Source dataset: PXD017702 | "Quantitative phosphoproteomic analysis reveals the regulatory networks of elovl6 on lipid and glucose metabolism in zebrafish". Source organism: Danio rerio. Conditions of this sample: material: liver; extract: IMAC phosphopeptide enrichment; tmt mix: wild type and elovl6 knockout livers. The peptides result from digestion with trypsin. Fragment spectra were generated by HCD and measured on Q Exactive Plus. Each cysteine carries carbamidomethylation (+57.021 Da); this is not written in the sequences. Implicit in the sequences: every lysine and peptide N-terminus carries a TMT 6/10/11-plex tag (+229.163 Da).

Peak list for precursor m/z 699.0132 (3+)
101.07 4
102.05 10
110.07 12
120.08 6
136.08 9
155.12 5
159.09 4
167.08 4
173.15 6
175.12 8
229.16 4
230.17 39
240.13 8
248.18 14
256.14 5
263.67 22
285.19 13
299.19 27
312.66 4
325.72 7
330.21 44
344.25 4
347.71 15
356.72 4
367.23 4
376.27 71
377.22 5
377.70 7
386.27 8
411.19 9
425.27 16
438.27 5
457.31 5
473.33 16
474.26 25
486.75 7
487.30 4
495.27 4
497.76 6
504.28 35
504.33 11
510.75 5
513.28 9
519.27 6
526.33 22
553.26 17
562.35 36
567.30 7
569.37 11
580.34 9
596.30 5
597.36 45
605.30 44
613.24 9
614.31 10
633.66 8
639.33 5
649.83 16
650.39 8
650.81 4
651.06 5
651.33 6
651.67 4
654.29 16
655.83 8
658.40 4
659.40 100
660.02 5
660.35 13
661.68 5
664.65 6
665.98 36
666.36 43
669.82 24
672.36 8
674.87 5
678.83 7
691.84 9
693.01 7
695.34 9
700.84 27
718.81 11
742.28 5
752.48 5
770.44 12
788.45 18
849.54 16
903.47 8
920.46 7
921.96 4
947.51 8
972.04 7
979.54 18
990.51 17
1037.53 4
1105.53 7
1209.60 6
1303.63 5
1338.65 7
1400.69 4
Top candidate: RAS[+79.9663]APPTDSDEPWK - 99%
Chemical formula: C83[13C]8H142N21[15N]2O31P; Monoisotopic mass: 2094.0189 Da; Error: -0.5 ppm; Share of listed intensity explained: 57%; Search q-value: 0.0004; Source protein: Heat shock protein beta-8 (hspb8, Q6PFS1); Protein positions: 92-105; Observed mass: 2094.018 Da; Residues the ladder does not order: P6-D8
Ions assigned: 102.05 [immonium E], 159.09 [immonium W], 229.16 [b2^2+], 230.17 [whole tag], 263.67 [b3-H3PO4^2+], 299.19 [b4-H3PO4^2+], 312.66 [b3^2+], 330.21 [y3^2+], 347.71 [b5-H3PO4^2+], 376.27 [y1], 386.27 [b1], 411.19 [internal PPTD], 457.31 [b2], 486.75 [b7-H2O^2+], 504.28 [b8-H3PO4^2+], 526.33 [b3-H3PO4], 553.26 [b8^2+], 562.35 [y2], 597.36 [b4-H3PO4], 605.30 [b10-H3PO4^2+], 613.24 [internal PPTDSD], 654.29 [b10^2+], 659.40 [y3], 669.82 [b11-H3PO4^2+], 691.84 [y10-H2O^2+], 693.01 [parent-H2O^3+], 695.34 [b4], 700.84 [y10^2+], 718.81 [b11^2+], 770.44 [y4-H2O], 788.45 [y4], 903.47 [y5], 1105.53 [b8], 1209.60 [b10-H3PO4], 1303.63 [y9], 1338.65 [b11-H3PO4], 1400.69 [y10]